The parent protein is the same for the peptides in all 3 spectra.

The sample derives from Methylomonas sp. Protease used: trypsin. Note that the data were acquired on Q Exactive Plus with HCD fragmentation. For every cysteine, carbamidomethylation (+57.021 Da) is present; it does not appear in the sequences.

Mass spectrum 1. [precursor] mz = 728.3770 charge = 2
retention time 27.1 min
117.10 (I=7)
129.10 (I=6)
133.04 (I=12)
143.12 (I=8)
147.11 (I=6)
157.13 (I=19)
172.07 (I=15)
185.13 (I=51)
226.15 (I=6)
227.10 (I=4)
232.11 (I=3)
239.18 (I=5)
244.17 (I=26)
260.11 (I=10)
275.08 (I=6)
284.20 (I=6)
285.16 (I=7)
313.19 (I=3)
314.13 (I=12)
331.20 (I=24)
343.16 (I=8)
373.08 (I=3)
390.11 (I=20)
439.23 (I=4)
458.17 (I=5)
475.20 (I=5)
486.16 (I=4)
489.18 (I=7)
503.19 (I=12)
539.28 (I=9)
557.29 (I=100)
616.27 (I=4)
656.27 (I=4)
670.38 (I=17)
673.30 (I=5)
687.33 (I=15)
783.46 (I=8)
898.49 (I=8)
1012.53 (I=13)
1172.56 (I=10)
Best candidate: IAVCNDIIPESPK
Confidence: firm
Ions assigned:
y1	147.11
y2	244.17
y3	331.20
y5	557.29
y6	670.38
y7	783.46
y8	898.49
y9	1012.53
y10	1172.56
b2	185.13
b3	284.20
b6	673.30
y1-H2O	129.10
y2-H2O	226.15
y3-H2O	313.19
y5-H2O	539.28
b6-NH3	656.27
a2	157.13
internal PE	227.10
internal VC-CO	232.11
internal VC	260.11
internal CN	275.08
internal PES	314.13
internal NDI	343.16
internal CND	390.11
internal VCND	489.18
internal CNDI	503.19
immonium C(cam)	133.04

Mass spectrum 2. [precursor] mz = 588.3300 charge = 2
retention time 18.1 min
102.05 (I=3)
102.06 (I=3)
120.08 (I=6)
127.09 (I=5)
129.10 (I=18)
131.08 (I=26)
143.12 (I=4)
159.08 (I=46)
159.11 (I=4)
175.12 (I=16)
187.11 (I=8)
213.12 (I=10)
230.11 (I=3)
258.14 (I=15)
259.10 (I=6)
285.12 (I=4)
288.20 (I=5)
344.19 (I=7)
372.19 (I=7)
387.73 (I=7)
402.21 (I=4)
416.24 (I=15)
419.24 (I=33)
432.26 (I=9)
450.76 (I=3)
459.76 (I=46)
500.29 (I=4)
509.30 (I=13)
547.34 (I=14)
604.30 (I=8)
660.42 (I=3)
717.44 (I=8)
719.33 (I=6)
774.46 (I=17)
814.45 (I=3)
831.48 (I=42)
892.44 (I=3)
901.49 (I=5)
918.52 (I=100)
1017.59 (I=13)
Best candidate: SAVSGGGLKPFR
Confidence: firm
Ions assigned:
y1	175.12
y3	419.24
y4	547.34
y5	660.42
y6	717.44
y7	774.46
y7²⁺	387.73
y8	831.48
y8²⁺	416.24
y9	918.52
y9²⁺	459.76
y10	1017.59
y10²⁺	509.30
b2	159.08
b3	258.14
y3-NH3	402.21
y8-NH3	814.45
y9-NH3	901.49
y9-H2O²⁺	450.76
y10-H2O²⁺	500.29
a2	131.08
internal VS-CO	159.11
internal VS	187.11
internal SGGG	259.10
immonium F	120.08

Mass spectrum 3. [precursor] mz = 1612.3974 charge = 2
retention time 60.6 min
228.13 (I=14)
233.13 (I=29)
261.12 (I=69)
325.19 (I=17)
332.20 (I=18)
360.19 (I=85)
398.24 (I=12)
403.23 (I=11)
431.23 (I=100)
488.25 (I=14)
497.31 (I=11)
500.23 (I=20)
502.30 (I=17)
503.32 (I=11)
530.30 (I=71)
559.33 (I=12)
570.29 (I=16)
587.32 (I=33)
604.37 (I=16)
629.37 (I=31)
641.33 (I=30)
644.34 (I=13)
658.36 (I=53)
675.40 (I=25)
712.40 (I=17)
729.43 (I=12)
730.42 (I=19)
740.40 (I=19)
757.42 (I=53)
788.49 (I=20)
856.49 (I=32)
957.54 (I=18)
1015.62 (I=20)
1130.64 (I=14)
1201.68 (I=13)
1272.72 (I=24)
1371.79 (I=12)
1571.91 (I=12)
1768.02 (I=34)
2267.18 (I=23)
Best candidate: NLPYVAVVTPTSVDPVSLVAADQVIATATALK
Confidence: firm
Ions assigned:
y5	503.32
y6	604.37
y7	675.40
y8	788.49
y10	1015.62
y11	1130.64
y12	1201.68
y13	1272.72
y14	1371.79
y16	1571.91
y18	1768.02
b2	228.13
b3	325.19
b4	488.25
b5	587.32
b6	658.36
b7	757.42
b8	856.49
b9	957.54
b5-NH3	570.29
b6-NH3	641.33
b7-NH3	740.40
a5	559.33
a7	729.43
internal PY-CO	233.13
internal PY	261.12
internal PYV	360.19
internal PYVA	431.23
internal PTSVD	500.23
internal PYVAV	530.30
internal PYVAVV	629.37

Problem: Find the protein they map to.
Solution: Large ribosomal subunit protein uL4 (rplD, A0A177N287, Methylomonas koyamae).

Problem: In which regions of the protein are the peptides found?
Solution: SAVSGGGLKPFR (55-66), IAVCNDIIPESPK (123-135), NLPYVAVVTPTSVDPVSLVAADQVIATATALK (168-199).

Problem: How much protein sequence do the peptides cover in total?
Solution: 28% (57 of 206 residues).